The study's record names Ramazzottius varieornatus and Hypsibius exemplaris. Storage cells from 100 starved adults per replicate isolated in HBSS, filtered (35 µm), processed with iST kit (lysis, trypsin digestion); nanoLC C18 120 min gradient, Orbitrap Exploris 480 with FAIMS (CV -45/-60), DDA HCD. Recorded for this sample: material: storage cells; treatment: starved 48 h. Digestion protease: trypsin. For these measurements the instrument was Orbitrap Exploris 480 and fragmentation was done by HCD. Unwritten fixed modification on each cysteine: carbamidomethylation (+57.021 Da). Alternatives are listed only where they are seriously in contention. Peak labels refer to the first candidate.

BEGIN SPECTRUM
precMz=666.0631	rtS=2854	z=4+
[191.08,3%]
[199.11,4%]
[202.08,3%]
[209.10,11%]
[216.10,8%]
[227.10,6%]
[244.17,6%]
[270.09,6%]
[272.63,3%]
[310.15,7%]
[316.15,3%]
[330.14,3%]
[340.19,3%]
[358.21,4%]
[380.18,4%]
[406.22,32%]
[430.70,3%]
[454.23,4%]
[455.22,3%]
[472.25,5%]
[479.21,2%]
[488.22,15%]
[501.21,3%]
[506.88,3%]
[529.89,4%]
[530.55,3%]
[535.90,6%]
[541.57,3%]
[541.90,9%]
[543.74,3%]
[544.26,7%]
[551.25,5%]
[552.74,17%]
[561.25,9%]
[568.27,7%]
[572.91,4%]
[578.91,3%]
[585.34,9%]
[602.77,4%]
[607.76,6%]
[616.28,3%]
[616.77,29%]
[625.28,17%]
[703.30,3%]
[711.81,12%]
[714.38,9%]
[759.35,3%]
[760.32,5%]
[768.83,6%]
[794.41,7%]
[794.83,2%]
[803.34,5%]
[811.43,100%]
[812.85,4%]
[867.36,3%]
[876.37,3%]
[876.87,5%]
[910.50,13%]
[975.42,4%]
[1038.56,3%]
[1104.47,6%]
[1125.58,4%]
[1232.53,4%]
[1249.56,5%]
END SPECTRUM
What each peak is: int TP at 199.11, int NS at 202.08, b2+ at 209.10, int SQ at 216.10, int PE at 227.10, y2+ at 244.17, b5++ at 272.63, b3+ at 310.15, b6++ at 316.15, int NSQ at 330.14, int PEI at 340.19, y3+ at 358.21, b7++ at 380.18, y7++ at 406.22, b8++ at 430.70, int QVPE at 454.23, y4-NH3+ at 455.22, y4+ at 472.25, b9-H2O++ at 479.21, b9++ at 488.22, b14+++ at 541.90, b10-H2O++ at 543.74, b5+ at 544.26, b10++ at 552.74, int PEINN at 568.27, y5+ at 585.34, b11-H2O++ at 607.76, b11++ at 616.77, b12-NH3++ at 703.30, b12++ at 711.81, y6+ at 714.38, b7+ at 759.35, b13-NH3++ at 760.32, b13++ at 768.83, y7-NH3+ at 794.41, b14-H2O++ at 803.34, y7+ at 811.43, b15-H2O++ at 867.36, b15++ at 876.37, b15++ isotope at 876.87, y8+ at 910.50, b9+ at 975.42, y9+ at 1038.56, b10+ at 1104.47, y10+ at 1125.58, b11+ at 1232.53, b22-NH3++ at 1249.56
Peptide: HATPHSQTDEQW[Trp->Kynurenin]NSQVPEINNPK, probability 0.90
Theoretical neutral mass: 2660.2215 Da; Precursor error: +0.7 ppm; Intensity explained: 83%; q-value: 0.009; Protein's organism: Hypsibius exemplaris; Residues whose order the peaks leave open: H1-A2, P4-H5, P22-K23